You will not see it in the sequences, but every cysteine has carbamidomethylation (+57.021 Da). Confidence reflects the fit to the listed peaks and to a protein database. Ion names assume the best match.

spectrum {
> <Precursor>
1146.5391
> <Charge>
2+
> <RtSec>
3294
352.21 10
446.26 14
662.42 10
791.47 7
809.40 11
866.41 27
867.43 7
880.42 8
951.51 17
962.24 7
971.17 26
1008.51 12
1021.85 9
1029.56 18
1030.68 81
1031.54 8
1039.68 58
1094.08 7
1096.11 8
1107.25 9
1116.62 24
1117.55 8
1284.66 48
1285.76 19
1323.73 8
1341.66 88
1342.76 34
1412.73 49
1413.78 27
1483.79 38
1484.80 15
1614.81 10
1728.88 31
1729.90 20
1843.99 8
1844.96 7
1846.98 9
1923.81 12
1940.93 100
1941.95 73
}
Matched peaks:
- y4, 446.26
- y6 +TD, 662.42
- y8 +GF, 866.41
- y9 +Y, 1029.56
- y10 +S, 1116.62
- y12 +PA, 1284.66
- y13 +G, 1341.66
- y14 +A, 1412.73
- y15 +A, 1483.79
- y16 +M, 1614.81
- y17 +N, 1728.88
- y18 +D, 1843.99
- y19 +P, 1940.93
- y19++, 971.17
- y20++ +H, 1039.68
- y21++ +L, 1096.11
- b3 +TLH, 352.21
- b8, 880.42
- b9 +A, 951.51
- b10 +G, 1008.51
- b18, 1846.98
- y13-H2O, 1323.73
- y19-NH3, 1923.81
- y19-H2O++, 962.24
- y20-H2O++, 1030.68
- b7 or y7, 809.40
- y8 13C, 867.43
- y10 13C, 1117.55
- y12 13C, 1285.76
- y13 13C, 1342.76
- y14 13C, 1413.78
- y15 13C, 1484.80
- y17 13C, 1729.90
- y18 13C, 1844.96
- y19 13C, 1941.95
Call: TLHPDNMAAGPASYGFTDTLGR
Confidence: near certain, 99%
Formula: C99H150N28O33S
Calculated mass: 2291.0641 Da
Precursor error: -0.2 ppm
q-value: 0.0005
Precursor neutral mass: 2291.064 Da
Stretches of unproven order: P11-A12, G15-F16, T17-D18, T19-R22

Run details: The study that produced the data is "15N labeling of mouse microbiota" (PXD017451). The sample: organism: Mus musculus gut microbiota; material: stool; treatment: 15N-labelled diet; mixture: labelled sample plus unlabelled day 0 reference. The digest was prepared with trypsin. Spectra were recorded on LTQ Orbitrap Elite using CID fragmentation. The fragment scans are low resolution (about ±0.5 m/z).